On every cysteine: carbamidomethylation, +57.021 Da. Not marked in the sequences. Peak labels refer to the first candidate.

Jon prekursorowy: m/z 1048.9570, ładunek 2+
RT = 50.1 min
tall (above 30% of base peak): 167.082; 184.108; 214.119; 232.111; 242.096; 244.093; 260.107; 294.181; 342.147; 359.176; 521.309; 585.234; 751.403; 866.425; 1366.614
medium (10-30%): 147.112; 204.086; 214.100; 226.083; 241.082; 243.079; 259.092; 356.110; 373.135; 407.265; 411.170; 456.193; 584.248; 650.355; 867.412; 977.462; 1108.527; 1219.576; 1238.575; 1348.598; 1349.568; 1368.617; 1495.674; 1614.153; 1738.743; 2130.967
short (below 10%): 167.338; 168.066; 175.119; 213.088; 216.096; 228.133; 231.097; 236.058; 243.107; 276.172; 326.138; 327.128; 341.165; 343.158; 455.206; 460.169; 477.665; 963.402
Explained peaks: 147.112 (y1 +K); 294.181 (y2 +F); 407.265 (y3 +I); 521.309 (y4 +N); 650.355 (y5 +E); 751.403 (y6 +T); 866.425 (y7 +D); 1108.527 (y9 +NQ); 1366.614 (y11 +EE); 1738.743 (y14 +NEE); 260.107 (b2 +QM); 359.176 (b3 +V); 276.172 (y2-H2O); 977.462 (y8-NH3); 1348.598 (y11-H2O); 242.096 (b2-H2O); 243.079 (b2-NH3); 341.165 (b3-H2O); 342.147 (b3-NH3); 455.206 (b4-H2O); 456.193 (b4-NH3); 584.248 (b5-H2O); 585.234 (b5-NH3); 232.111 (a2); 213.088 (internal TE-H2O); 214.119 (internal VN); 216.096 (internal NE-CO); 226.083 (internal NE-H2O); 228.133 (internal NI); 231.097 (internal TE); 241.082 (internal EE-H2O); 243.107 (internal NQ); 244.093 (internal NE); 259.092 (internal EE); 373.135 (internal NEE); 460.169 (internal DTEN)
First choice: QMVNEEEENQDTENIFK - 99%
Modifications: none
Formula: C86H133N23O36S
Explained intensity: 75%
Observed mass: 2095.899 Da
Order not shown by the fragments: Q1-M2, N4-E6, N9-Q10

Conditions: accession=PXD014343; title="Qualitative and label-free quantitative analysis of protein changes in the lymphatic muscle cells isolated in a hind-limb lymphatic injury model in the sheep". Sampled organism(s): Ovis aries. The protein sample was treated with trypsin for digestion. The measurements were made on Q Exactive.